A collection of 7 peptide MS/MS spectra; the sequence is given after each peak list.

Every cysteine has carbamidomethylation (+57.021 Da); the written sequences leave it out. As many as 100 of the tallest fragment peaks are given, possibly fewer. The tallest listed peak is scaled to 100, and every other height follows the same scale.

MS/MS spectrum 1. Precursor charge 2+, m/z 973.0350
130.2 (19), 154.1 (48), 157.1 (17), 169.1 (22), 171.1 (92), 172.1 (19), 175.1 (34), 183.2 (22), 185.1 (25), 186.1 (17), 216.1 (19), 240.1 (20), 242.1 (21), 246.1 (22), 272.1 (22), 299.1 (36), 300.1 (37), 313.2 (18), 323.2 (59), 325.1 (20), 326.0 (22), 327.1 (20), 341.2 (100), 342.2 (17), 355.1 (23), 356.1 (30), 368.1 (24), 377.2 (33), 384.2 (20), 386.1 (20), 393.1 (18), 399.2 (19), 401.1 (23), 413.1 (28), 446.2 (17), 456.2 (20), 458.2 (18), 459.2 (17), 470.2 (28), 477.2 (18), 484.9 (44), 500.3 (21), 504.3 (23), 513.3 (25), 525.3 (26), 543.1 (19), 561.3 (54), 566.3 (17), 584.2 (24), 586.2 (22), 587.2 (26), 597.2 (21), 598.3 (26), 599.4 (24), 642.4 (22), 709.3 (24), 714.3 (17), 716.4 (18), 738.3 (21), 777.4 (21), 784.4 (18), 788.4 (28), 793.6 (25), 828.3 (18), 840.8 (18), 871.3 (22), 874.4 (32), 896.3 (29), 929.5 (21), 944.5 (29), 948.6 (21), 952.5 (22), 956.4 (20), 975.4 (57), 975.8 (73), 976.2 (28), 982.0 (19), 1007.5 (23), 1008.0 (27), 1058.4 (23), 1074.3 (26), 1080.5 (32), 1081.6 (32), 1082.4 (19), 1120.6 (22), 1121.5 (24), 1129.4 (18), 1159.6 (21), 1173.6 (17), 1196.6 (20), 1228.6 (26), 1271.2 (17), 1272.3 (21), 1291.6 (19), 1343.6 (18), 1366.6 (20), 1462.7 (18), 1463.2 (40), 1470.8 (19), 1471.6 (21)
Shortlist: {"GLEIGM[Oxidation]AHGYLLLGPFLK": "90%"}
Matched intensity: 14%
From protein: Photosystem I reaction center subunit XI (Tery_2485, Q111Y1)
Location: 417-434
Matched peaks: [(504.3, "y4"), (561.3, "y5"), (1120.6, "y10"), (944.5, "y17++"), (171.1, "b2"), (300.1, "b3"), (413.1, "b4"), (470.2, "b5"), (1366.6, "b13-H2O"), (272.1, "a3")]

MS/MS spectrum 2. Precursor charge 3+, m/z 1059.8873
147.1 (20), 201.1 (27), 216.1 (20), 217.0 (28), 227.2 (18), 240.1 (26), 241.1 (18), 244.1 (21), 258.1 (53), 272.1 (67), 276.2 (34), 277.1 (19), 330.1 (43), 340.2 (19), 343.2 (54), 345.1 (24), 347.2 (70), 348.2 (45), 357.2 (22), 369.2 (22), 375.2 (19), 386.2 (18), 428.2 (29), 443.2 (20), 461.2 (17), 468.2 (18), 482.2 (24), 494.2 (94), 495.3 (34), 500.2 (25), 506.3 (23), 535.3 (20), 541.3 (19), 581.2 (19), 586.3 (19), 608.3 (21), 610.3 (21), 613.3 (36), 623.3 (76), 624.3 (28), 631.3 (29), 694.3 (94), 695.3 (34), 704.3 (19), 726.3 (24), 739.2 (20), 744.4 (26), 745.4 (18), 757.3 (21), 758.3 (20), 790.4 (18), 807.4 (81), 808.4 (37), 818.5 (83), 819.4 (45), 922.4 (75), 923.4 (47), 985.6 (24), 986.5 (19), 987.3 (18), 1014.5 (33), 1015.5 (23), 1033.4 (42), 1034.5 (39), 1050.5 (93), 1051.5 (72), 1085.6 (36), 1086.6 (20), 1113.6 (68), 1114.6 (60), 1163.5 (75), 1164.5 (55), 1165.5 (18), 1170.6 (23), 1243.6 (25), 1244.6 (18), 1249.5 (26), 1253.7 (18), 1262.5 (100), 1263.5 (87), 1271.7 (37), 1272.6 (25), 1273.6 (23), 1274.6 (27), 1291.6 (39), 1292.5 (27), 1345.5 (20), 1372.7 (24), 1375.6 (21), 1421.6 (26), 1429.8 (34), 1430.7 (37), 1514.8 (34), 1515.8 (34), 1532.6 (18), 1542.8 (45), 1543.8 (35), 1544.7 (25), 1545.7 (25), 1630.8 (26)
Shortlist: {"SAIAYGVRPVVGTTGLSQEQIQDLAEFAEK": "99%"}
Matched intensity: 56%
From protein: 4-hydroxy-tetrahydrodipicolinate reductase (dapB, Q10YI1)
Location: 97-126
Matched peaks: [(147.1, "y1"), (276.2, "y2"), (347.2, "y3"), (494.2, "y4"), (623.3, "y5"), (694.3, "y6"), (807.4, "y7"), (922.4, "y8"), (1050.5, "y9"), (1163.5, "y10"), (1291.6, "y11"), (272.1, "b3"), (343.2, "b4"), (506.3, "b5"), (818.5, "b8"), (1014.5, "b10"), (1113.6, "b11"), (1170.6, "b12"), (586.3, "b12++"), (1271.7, "b13"), (1372.7, "b14"), (1429.8, "b15"), (1542.8, "b16"), (1274.6, "y11-NH3"), (1253.7, "b13-H2O"), (244.1, "a3"), (535.3, "a6"), (790.4, "a8 or y7-NH3"), (1033.4, "y19++ or y9-NH3"), (495.3, "y4 isotope"), (624.3, "y5 isotope"), (695.3, "y6 isotope"), (808.4, "y7 isotope"), (819.4, "b8 isotope"), (923.4, "y8 isotope"), (1015.5, "b10 isotope"), (1051.5, "y9 isotope"), (1114.6, "b11 isotope"), (1164.5, "y10 isotope"), (1272.6, "b13 isotope"), (1292.5, "y11 isotope"), (1430.7, "b15 isotope"), (1543.8, "b16 isotope")]

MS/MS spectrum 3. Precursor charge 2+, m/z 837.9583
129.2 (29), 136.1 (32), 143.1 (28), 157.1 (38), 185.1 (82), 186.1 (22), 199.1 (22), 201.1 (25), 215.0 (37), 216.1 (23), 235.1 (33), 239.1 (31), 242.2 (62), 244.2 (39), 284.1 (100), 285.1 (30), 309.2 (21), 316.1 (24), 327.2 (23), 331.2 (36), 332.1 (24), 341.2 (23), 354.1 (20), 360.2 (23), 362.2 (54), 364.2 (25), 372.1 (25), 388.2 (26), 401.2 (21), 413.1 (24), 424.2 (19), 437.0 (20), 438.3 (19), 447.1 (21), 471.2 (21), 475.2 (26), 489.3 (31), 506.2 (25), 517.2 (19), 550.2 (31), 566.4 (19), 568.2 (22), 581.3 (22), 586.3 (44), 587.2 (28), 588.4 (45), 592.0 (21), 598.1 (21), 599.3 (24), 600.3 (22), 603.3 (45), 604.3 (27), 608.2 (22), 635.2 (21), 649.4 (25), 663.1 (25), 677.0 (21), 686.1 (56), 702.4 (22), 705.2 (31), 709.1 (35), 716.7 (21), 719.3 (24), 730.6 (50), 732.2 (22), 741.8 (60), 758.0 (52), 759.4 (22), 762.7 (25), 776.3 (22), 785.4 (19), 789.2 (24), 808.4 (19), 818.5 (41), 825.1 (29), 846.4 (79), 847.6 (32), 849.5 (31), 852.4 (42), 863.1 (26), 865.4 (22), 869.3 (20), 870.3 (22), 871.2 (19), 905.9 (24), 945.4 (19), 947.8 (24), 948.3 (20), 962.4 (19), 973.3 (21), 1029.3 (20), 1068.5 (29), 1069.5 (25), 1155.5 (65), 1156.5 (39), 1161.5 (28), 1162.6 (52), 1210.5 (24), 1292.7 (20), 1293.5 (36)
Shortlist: {"IAVVMSEVSGVQISQK": "99%"}
Matched intensity: 20%
From protein: UPF0367 protein Tery_1229 (Tery_1229, Q116J4)
Location: 56-71
Matched peaks: [(362.2, "y3"), (475.2, "y4"), (603.3, "y5"), (702.4, "y6"), (759.4, "y7"), (846.4, "y8"), (1161.5, "y11"), (581.3, "y11++"), (1292.7, "y12"), (185.1, "b2"), (284.1, "b3"), (157.1, "a2"), (945.4, "y9 or a10"), (847.6, "y8 isotope")]

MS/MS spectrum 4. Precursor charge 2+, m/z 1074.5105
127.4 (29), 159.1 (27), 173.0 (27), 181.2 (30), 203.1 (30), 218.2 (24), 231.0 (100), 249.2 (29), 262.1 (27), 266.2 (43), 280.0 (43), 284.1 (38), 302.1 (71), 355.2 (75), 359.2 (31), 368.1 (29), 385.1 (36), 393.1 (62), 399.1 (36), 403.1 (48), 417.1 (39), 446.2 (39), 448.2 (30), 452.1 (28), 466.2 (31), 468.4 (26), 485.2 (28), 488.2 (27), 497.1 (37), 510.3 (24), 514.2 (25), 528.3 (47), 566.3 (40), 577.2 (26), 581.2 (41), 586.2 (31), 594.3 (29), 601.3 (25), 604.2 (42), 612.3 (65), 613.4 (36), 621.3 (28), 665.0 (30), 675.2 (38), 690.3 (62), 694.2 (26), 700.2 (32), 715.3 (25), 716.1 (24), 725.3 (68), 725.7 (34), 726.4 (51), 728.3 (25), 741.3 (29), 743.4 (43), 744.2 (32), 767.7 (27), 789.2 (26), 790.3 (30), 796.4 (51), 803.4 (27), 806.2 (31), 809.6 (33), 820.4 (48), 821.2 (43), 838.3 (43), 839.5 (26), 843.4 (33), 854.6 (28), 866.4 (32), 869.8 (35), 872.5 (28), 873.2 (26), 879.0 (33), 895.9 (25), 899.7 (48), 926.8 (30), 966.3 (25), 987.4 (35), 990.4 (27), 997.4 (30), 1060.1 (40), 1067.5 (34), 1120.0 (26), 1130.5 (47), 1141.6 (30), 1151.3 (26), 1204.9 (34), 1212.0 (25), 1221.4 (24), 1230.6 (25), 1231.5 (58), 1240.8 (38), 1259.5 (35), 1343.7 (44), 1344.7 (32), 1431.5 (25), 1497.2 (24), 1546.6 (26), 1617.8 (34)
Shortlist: {"DGETEADSLTYQILEQHAK": "99%"}
Matched intensity: 19%
From protein: AMP-dependent synthetase and ligase (Tery_2109, Q113H9)
Location: 28-46
Matched peaks: [(218.2, "y2"), (355.2, "y3"), (612.3, "y5"), (725.3, "y6"), (1230.6, "y10"), (1343.7, "y11"), (173.0, "b2"), (302.1, "b3"), (403.1, "b4"), (594.3, "y5-H2O"), (284.1, "b3-H2O"), (385.1, "b4-H2O"), (514.2, "b5-H2O"), (700.2, "b7-H2O"), (966.3, "y8 or b17++"), (1344.7, "y11 isotope")]

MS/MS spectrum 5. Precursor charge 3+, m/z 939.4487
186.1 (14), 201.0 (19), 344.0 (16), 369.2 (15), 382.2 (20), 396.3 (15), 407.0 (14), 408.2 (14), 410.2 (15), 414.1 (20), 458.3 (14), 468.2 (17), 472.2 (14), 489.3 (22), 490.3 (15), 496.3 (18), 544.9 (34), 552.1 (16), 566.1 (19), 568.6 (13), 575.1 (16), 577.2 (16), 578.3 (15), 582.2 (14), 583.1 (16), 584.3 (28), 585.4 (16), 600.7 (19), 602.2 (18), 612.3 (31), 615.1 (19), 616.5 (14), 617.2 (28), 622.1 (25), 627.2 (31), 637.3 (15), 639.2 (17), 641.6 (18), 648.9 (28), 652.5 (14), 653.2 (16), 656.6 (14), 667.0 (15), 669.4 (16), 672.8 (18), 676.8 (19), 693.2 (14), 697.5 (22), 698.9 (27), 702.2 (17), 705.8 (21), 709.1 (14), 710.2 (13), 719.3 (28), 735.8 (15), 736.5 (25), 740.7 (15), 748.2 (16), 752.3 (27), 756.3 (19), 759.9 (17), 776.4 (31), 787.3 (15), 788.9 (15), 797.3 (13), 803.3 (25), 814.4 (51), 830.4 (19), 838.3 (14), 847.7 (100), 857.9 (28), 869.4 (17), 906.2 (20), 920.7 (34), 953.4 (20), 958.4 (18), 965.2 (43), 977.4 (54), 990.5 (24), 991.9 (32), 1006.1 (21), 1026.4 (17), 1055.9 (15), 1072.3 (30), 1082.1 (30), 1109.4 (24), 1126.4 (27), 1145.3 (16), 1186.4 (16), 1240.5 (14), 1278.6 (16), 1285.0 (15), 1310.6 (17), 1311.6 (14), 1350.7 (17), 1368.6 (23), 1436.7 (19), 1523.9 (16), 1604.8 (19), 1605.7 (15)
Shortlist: {"TPNNGDTVLDGKPAGTGEDYPSIDQVR": "90%"}
Matched intensity: 15%
From protein: Integrin, beta chain-like (Tery_1890, Q114C8)
Location: 189-215
Matched peaks: [(814.4, "y7"), (977.4, "y8"), (1278.6, "y11"), (1436.7, "y13"), (1604.8, "y15"), (1109.4, "y21++"), (920.7, "b19++"), (612.3, "y5-H2O"), (410.2, "b4-NH3"), (582.2, "b6-NH3"), (719.3, "b15++ or y13++"), (1605.7, "y15 isotope")]

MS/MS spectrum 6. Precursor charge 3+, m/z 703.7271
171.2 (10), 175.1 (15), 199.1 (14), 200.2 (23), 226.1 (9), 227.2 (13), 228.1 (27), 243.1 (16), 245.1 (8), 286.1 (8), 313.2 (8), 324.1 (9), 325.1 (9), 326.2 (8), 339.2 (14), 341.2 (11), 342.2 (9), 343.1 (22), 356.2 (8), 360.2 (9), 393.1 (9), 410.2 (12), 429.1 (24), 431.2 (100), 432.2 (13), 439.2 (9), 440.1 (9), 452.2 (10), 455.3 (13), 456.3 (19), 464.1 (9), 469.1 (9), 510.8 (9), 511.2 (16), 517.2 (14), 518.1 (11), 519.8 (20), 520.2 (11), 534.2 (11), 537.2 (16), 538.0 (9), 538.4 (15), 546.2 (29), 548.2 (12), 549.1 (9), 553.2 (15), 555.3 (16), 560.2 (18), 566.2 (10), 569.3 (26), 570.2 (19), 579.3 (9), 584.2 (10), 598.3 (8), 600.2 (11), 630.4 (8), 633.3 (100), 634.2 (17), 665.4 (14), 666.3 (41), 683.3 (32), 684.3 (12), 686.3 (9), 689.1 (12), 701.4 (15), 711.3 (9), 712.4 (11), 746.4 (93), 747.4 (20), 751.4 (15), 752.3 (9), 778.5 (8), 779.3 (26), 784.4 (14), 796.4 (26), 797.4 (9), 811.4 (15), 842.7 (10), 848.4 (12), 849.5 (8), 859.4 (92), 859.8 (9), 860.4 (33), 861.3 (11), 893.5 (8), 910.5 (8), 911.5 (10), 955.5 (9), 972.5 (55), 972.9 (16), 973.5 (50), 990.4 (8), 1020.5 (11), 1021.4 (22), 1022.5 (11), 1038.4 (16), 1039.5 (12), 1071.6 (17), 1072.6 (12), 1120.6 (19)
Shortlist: {"QVLDNLLNQVLLLSDAGQR": "99%"}
Matched intensity: 52%
From protein: histidine kinase (Tery_3244, Q10ZG5)
Location: 578-596
Matched peaks: [(175.1, "y1"), (360.2, "y3"), (431.2, "y4"), (546.2, "y5"), (633.3, "y6"), (746.4, "y7"), (859.4, "y8"), (972.5, "y9"), (1071.6, "y10"), (600.2, "y11++"), (228.1, "b2"), (341.2, "b3"), (456.3, "b4"), (683.3, "b6"), (796.4, "b7"), (910.5, "b8"), (1038.4, "b9"), (519.8, "b9++"), (569.3, "b10++"), (343.1, "y3-NH3"), (324.1, "b3-NH3"), (439.2, "b4-NH3"), (553.2, "b5-NH3"), (666.3, "b6-NH3"), (779.3, "b7-NH3"), (432.2, "y4 isotope"), (634.2, "y6 isotope"), (684.3, "b6 isotope"), (747.4, "y7 isotope"), (797.4, "b7 isotope"), (1039.5, "b9 isotope"), (1072.6, "y10 isotope")]

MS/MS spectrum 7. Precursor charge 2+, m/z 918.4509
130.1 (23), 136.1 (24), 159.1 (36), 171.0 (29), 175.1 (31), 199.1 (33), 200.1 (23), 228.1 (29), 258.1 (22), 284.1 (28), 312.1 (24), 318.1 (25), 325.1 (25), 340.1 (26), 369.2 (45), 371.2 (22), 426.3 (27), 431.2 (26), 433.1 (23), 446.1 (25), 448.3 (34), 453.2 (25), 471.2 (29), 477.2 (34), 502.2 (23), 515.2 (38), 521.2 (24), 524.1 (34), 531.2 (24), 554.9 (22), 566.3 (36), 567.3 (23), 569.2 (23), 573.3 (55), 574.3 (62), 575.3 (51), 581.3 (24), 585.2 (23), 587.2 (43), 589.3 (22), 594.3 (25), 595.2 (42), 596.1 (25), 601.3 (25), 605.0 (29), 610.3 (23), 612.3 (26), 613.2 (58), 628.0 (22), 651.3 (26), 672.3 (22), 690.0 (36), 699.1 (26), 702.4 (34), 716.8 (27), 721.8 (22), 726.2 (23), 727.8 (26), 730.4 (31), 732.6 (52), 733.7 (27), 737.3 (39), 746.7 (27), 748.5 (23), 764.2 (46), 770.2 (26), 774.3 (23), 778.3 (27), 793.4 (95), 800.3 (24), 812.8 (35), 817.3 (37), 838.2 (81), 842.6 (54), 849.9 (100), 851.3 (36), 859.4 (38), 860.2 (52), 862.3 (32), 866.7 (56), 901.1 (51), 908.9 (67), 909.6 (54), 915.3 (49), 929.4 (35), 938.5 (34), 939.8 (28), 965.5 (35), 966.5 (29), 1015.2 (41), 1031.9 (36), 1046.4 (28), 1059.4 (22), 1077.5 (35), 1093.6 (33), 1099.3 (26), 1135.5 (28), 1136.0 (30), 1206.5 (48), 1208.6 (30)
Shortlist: {"ESINWLQNNYGQEIK": "90%"}
Matched intensity: 18%
From protein: Phosphoribosyltransferase (Tery_2885, Q110L8)
Location: 105-119
Matched peaks: [(574.3, "y5"), (737.3, "y6"), (851.3, "y7"), (965.5, "y8"), (1093.6, "y9"), (1206.5, "y10"), (1099.3, "b9"), (130.1, "y1-NH3"), (371.2, "y3-H2O"), (199.1, "b2-H2O"), (312.1, "b3-H2O"), (612.3, "b5-H2O"), (613.2, "b5-NH3"), (726.2, "b6-NH3"), (426.3, "b4-H2O or y7++"), (909.6, "precursor-H2O++"), (136.1, "imm(Y)"), (159.1, "imm(W)")]

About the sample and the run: This sample is of Trichodesmium erythraeum IMS101 origin. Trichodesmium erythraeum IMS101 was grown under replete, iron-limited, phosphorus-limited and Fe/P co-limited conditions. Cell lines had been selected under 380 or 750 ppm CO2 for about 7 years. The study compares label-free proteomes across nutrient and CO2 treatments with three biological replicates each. Sample conditions: strain: IMS101. The digest was prepared with trypsin. The mass spectrometer used for acquisition was Orbitrap Fusion. Expect fragment mass errors of up to 0.5 m/z.